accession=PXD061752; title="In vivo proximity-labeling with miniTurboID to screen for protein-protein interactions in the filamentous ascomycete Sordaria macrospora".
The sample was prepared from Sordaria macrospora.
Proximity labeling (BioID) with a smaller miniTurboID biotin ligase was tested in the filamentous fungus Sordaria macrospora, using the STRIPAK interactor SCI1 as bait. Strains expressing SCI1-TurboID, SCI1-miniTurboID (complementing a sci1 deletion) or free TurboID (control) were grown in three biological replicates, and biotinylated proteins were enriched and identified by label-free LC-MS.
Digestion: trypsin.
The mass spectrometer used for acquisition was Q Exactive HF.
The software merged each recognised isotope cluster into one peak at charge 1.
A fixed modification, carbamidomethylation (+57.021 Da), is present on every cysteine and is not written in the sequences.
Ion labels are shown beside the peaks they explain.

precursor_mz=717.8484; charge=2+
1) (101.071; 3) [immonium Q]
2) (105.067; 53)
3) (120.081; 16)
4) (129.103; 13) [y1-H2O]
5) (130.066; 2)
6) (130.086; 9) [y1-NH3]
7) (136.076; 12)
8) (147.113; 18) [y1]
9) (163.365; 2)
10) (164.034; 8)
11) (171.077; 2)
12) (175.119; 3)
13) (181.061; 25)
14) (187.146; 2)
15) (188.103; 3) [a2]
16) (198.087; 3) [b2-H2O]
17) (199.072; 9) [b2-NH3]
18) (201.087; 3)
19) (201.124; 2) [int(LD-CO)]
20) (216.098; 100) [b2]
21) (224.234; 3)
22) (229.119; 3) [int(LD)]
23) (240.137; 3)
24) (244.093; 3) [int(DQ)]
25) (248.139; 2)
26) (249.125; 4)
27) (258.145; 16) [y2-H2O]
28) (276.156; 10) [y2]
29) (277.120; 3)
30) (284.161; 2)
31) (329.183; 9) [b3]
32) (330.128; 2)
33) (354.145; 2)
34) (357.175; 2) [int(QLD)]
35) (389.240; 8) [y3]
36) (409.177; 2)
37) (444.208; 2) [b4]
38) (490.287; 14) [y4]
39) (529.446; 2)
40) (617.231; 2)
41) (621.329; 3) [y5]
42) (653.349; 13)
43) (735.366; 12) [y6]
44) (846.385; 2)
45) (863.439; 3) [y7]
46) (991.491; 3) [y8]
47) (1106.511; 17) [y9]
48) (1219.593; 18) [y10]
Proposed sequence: SQLDQQNMTIEK (confidence 0.99)
Modifications: none; Formula: C58H99N17O23S; Precursor error: +0.1 ppm; Share of listed intensity explained: 63%; Bonds covered: 10 of 11; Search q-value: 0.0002; Species: Sordaria macrospora; Measured neutral mass: 1433.682 Da; Order not shown by the fragments: S1-Q2